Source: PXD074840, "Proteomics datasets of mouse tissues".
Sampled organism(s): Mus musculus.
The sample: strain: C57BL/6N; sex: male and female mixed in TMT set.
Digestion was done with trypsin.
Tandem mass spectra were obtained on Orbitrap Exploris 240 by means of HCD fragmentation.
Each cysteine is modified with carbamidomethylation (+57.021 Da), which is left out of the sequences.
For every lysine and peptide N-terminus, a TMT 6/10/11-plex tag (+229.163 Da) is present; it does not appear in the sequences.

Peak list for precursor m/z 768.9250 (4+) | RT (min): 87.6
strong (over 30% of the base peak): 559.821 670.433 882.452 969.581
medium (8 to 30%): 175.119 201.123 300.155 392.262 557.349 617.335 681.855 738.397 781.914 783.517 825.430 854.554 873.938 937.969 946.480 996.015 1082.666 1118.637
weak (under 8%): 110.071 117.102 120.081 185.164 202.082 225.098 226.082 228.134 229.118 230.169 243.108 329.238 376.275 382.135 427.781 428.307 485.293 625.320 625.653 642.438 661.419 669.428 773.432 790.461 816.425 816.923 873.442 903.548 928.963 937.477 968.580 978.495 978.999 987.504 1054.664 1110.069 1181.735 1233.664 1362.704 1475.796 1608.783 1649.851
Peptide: VVELLADIVQNSSLEDSQIEKER (confident, 99%)
Modifications: only the fixed ones; Theoretical neutral mass: 3071.6756 Da; Precursor mass error: -1.5 ppm; Share of listed intensity explained: 88%; Backbone bonds with an ion: 20 of 22; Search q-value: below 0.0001; Protein: Cytochrome b-c1 complex subunit 1, mitochondrial (Uqcrc1, Q9CZ13); Residues the ladder does not order: S17-Q18, K21-E22
Identified fragments:
- 969.58: b7+
- 670.43: b4+
- 882.45: y13++
- 559.82: y7++
- 937.97: y14-NH3++
- 825.43: y12++
- 557.35: b3+
- 783.52: b5+
- 946.48: y14++
- 781.91: y11++
- 681.86: y9++
- 996.02: y15++
- 1082.67: b8+
- 738.40: y10++
- 854.55: b6+
- 873.94: y13-NH3++
- 617.34: y8++
- 175.12: y1+
- 300.16: int. LAD
- 201.12: int. SL
- 1118.64: y7+
- 937.48: y14-H2O++
- 230.17: whole tag
- 228.13: int. VQ
- 1233.66: y8+
- 428.31: b2+
- 1362.70: y9+
- 329.24: b1+
- 661.42: y3+
- 987.50: y15-NH3++
- 1181.74: b9+
- 790.46: y4+
- 873.44: y13-H2O++
- 816.92: y12-NH3++
- 243.11: int. QN
- 229.12: int. VE
- 1475.80: y10+
- 903.55: y5+
- 816.43: y12-H2O++
- 642.44: a4+
- 1110.07: y17++
- 202.08: int. NS
- 1649.85: y12+
- 773.43: y4-NH3+
- 1054.66: a8+